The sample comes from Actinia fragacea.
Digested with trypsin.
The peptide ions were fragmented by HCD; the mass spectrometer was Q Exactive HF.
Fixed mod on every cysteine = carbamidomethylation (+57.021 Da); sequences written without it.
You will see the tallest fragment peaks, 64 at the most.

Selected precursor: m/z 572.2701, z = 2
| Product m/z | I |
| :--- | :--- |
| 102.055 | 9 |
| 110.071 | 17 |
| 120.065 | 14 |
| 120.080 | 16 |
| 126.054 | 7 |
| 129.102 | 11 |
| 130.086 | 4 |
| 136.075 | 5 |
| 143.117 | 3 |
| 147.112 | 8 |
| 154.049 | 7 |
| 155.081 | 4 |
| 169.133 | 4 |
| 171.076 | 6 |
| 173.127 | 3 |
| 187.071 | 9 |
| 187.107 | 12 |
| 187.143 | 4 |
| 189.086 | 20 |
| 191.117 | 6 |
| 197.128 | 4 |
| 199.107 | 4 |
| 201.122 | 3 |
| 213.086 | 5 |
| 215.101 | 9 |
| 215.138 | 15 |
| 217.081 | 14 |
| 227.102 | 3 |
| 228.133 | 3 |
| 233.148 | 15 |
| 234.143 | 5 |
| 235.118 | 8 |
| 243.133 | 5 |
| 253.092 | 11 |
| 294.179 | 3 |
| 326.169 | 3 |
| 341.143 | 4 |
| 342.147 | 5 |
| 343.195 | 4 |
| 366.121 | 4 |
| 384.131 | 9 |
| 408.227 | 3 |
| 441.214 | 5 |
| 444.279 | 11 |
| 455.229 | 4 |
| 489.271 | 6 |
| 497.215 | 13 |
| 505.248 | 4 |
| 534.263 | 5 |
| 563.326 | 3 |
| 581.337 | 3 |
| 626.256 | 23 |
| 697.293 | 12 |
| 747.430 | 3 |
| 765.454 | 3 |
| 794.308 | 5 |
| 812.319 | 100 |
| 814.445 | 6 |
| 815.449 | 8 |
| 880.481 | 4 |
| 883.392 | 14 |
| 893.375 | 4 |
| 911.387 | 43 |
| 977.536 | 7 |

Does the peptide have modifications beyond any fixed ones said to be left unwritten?
No.

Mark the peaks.
120.065 y1 +T, 233.148 y2 +I, 253.092 b2 +HD, 384.131 b3 +M, 497.215 b4 +L, 626.256 b5 +E, 697.293 b6 +A, 812.319 b7 +D, 911.387 b8 +V, 102.055 y1-18, 215.138 y2-18, 366.121 b3-18, 794.308 b7-18, 893.375 b8-18, 883.392 a8, 187.071 int(AD), 187.107 int(DV-28), 215.101 int(DV), 243.133 int(LE), 110.071 imm H

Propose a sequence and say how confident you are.
HDMLEADVIT
Posterior probability: 0.99

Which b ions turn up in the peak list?
b2, b3, b4, b5, b6, b7 and b8.

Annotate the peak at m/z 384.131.
m/z 384.131 is assigned as b3, that is, the first 3 residues (HDM), charge 1+.

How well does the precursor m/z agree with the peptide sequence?
Calc. m/z 572.2712, error -1.9 ppm.

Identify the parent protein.
Spectrin alpha chain, non-erythrocytic 1-like (LOC116308157, A0A6P8J9G7, Actinia tenebrosa), residues 723 to 732.